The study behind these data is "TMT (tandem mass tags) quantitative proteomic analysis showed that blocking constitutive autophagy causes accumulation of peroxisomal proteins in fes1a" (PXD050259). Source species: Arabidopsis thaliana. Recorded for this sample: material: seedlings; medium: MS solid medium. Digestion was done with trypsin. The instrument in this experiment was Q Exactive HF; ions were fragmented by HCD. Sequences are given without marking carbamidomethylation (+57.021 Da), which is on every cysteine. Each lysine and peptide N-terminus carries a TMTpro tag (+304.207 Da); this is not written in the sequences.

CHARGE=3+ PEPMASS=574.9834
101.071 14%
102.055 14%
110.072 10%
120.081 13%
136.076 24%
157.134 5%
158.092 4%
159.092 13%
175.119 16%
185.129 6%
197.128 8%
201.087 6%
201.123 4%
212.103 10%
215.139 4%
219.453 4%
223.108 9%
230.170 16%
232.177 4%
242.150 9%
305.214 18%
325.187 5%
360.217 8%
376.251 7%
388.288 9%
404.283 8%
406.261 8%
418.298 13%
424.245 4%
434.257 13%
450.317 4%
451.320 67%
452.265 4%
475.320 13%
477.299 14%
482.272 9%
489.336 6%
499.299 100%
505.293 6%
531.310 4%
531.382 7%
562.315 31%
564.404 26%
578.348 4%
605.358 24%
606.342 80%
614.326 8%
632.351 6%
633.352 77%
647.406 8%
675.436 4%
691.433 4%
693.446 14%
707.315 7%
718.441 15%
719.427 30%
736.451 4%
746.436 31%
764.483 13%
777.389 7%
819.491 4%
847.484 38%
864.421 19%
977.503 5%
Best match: EAGALLSYDPNLR (0.99)
PTMs: only the fixed ones
Calculated mass: 1721.9273 Da
Explained intensity: 47%
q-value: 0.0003
Observed mass: 1721.928 Da
Ions assigned: y4 at 499.30, b4 at 633.35, b3 at 562.32, b5 at 746.44, Imm-Y at 136.08, a4 at 605.36, y7 at 864.42, cleaved tag at 305.21, y1 at 175.12, a5 at 718.44, a2 at 477.30, Imm-E at 102.06, b1 at 434.26, y4-NH3 at 482.27, int. GAL at 242.15, a1 at 406.26, y5 at 614.33, y6 at 777.39, b2 at 505.29, y8 at 977.50, int. PNL at 325.19, y1-NH3 at 158.09